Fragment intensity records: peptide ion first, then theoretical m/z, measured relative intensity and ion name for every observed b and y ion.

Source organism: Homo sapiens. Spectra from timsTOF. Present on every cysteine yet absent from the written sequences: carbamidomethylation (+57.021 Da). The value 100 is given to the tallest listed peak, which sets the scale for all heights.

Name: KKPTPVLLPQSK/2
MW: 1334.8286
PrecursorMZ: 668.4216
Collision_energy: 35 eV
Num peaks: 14
257.197 67 b2
362.203 35 y3
459.256 82 y4
572.340 42 y5
651.419 41 b6
685.424 46 y6
784.493 37 y7
877.587 54 b8
881.545 40 y8
982.593 29 y9
1079.646 100 y10
1102.698 50 b10
1189.730 49 b11
1207.741 43 y11

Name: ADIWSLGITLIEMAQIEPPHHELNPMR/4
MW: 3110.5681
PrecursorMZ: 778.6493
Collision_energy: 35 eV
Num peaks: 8
448.724 100 y7++
486.235 56 b4
614.306 54 y10++
735.370 82 y12++
957.504 92 b9
964.959 55 y16++
1021.501 54 y17++
1130.552 40 y9

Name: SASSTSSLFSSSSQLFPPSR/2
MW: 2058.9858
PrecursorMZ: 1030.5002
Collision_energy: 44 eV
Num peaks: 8
456.257 51 y4
603.325 68 y5
868.405 100 b9
1018.532 65 y9
1105.564 67 y10
1192.596 81 y11
1339.664 50 y12
1604.744 93 b16

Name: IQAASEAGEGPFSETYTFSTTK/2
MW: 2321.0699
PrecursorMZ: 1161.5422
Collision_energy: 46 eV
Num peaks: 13
349.208 41 y3
436.240 31 y4
583.309 52 y5
671.336 87 b7
684.356 60 y6
728.357 55 b8
847.420 95 y7
857.400 60 b9
914.421 32 b10
948.467 88 y8
1077.510 100 y9
1374.617 61 b14
1465.685 27 y13

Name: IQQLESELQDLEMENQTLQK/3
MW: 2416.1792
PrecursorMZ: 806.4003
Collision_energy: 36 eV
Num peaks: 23
370.208 42 b3
388.255 37 y3
430.727 58 y7++
483.293 16 b4
489.303 24 y4
612.335 61 b5
617.311 53 y10++
617.362 20 y5
699.367 36 b6
731.405 35 y6
738.854 43 y12++
795.396 100 y13++
828.410 27 b7
860.447 20 y7
941.494 24 b8
991.488 31 y8
1069.552 38 b9
1088.526 29 y18++
1120.530 20 y9
1184.579 18 b10
1233.614 20 y10
1348.641 18 y11
1426.706 28 b12

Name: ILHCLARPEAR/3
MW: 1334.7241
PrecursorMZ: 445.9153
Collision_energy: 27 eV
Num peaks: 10
246.156 27 y2
406.741 42 y7++
472.251 51 y4
486.756 50 y8++
524.265 12 b4
555.285 51 y9++
611.827 100 y10++
637.349 18 b5
699.390 18 y6
972.504 18 y8

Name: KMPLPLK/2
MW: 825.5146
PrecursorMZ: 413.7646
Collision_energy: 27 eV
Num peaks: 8
260.143 27 b2
260.197 65 y2
357.250 100 y3
470.280 39 b4
470.334 48 y4
567.386 76 y5
680.416 23 b6
698.427 30 y6

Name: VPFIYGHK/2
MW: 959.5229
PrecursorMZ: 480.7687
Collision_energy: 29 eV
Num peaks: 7
284.172 40 y2
341.193 37 y3
504.257 75 y4
617.341 100 y5
620.344 100 b5
764.409 69 y6
861.462 28 y7

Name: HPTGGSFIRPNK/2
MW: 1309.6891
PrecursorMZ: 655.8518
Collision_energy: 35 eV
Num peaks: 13
235.119 100 b2
336.167 62 b3
393.188 42 b4
450.210 49 b5
514.310 33 y4
627.394 27 y5
774.462 29 y6
861.494 41 y7
918.516 27 y8
953.495 24 b9
975.537 47 y9
1076.585 72 y10
1173.637 45 y11

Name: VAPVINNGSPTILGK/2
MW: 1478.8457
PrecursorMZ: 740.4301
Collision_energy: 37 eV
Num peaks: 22
268.166 71 b3
317.218 64 y3
367.234 74 b4
430.302 41 y4
480.318 54 b5
531.350 43 y5
594.361 54 b6
628.403 39 y6
708.404 41 b7
715.435 31 y7
765.425 23 b8
772.456 88 y8
852.457 51 b9
886.499 100 y9
949.510 88 b10
1000.542 41 y10
1050.558 39 b11
1113.626 30 y11
1163.642 26 b12
1212.695 41 y12
1276.726 23 b13
1309.747 54 y13

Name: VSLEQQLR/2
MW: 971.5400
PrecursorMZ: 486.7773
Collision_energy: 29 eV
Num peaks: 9
288.203 17 y2
416.262 30 y3
429.234 18 b4
544.320 43 y4
557.293 31 b5
673.363 47 y5
786.447 100 y6
798.436 16 b7
873.479 23 y7

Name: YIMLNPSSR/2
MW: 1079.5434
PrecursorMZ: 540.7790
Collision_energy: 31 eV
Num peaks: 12
277.155 14 b2
349.183 4 y3
408.195 11 b3
446.236 32 y4
521.279 3 b4
560.279 24 y5
635.322 2 b5
673.363 33 y6
732.375 4 b6
804.403 100 y7
819.407 1 b7
917.487 8 y8

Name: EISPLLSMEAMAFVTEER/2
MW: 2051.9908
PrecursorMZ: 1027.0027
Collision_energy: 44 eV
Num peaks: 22
304.162 65 y2
433.204 29 y3
534.252 36 y4
540.303 47 b5
633.320 39 y5
653.387 55 b6
740.419 22 b7
780.389 43 y6
851.426 28 y7
871.459 35 b8
982.466 100 y8
1000.502 48 b9
1053.503 18 y9
1071.539 18 b10
1182.546 22 y10
1202.580 27 b11
1273.617 23 b12
1313.586 76 y11
1400.618 45 y12
1513.703 39 y13
1519.754 41 b14
1626.787 32 y14

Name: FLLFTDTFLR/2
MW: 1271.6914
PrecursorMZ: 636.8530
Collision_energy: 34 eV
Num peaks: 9
261.160 52 b2
288.203 51 y2
374.244 29 b3
536.319 28 y4
651.346 13 y5
752.394 75 y6
899.462 49 y7
1012.546 100 y8
1125.630 32 y9